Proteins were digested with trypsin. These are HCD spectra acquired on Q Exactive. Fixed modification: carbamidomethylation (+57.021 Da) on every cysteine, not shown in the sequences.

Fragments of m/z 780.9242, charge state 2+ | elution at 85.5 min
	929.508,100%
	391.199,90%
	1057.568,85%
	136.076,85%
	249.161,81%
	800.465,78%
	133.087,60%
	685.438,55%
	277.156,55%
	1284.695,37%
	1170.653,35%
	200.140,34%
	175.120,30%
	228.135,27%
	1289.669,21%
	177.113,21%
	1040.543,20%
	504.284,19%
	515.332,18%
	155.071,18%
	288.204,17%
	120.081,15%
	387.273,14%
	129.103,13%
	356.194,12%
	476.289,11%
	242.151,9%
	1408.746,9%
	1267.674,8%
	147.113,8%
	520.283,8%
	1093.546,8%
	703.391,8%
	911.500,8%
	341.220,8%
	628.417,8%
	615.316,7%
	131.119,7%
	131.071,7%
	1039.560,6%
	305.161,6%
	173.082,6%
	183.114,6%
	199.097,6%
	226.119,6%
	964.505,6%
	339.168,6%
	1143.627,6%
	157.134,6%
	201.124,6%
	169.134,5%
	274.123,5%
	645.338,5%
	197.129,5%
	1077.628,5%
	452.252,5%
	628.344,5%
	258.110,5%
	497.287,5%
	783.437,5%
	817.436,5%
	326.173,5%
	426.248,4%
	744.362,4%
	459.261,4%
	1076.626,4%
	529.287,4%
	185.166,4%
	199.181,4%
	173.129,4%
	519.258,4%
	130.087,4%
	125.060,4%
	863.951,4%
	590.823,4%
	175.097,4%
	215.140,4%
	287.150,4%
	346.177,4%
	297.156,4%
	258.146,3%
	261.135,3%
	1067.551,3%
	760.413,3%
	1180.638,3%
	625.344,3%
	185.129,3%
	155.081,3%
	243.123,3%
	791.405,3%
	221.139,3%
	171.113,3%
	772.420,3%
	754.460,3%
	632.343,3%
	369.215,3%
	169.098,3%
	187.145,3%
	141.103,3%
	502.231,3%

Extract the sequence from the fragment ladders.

The uncharged mass of the precursor at m/z 780.9242 (2+) is 1559.834 Da.

y series | from C-terminus | start H2O + H+ (19.018):
y1 175.120: +156.102 = R
y2 288.204: +113.084 = L/I
y3 387.273: +99.069 = V
y4 515.332: +128.059 = Q
y5 628.417: +113.085 = L/I
y6 685.438: +57.021 = G
y7 800.465: +115.027 = tentatively D
y8 929.508: +129.043 = E
y9 1057.568: +128.060 = Q
y10 1170.653: +113.085 = L/I
y11 1284.695: +114.042 = N
Intact peptide (MH+) less the final y ion: 276.15 = possibly L/I + Y (order not shown)

For the b series, read from the N-terminus and start from a proton (1.007):
b2 277.156: +276.149 = possibly L/I + Y (order not shown)
b3 391.199: +114.043 = N
b4 504.284: +113.085 = L/I
b5 632.343: +128.059 = Q

So far the sequence reads [gap 276.149]NLQE[gap 115.027]GLQVLR, with masses in place of the unread parts. Each L may be isoleucine.

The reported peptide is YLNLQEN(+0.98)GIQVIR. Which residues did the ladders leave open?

YL accounts for the 276.149 gap (calc. 276.147).
N(+0.98) accounts for the 115.027 gap (calc. 115.027).
Its calculated mass is 1559.831 Da, and the precursor gives 1559.834.

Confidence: very high, 99%
Peak assignments: [(136.076, "imm Y"), (171.113, "GI internal"), (175.120, "y1"), (200.140, "LN-CO internal"), (228.135, "LN internal"), (242.151, "LQ internal"), (249.161, "a2"), (258.110, "QE internal"), (277.156, "b2"), (288.204, "y2"), (341.220, "LNL internal"), (356.194, "NLQ internal"), (387.273, "y3"), (391.199, "b3"), (476.289, "a4"), (504.284, "b4"), (515.332, "y4"), (520.283, "y9-H2O^2"), (529.287, "y9^2"), (615.316, "b5-NH3"), (628.417, "y5"), (632.343, "b5"), (685.438, "y6"), (744.362, "b6-NH3"), (772.420, "precursor-NH3^2"), (783.437, "y7-NH3"), (800.465, "y7"), (911.500, "y8-H2O"), (929.508, "y8"), (1039.560, "y9-H2O"), (1040.543, "y9-NH3"), (1057.568, "y9"), (1170.653, "y10"), (1267.674, "y11-NH3"), (1284.695, "y11")]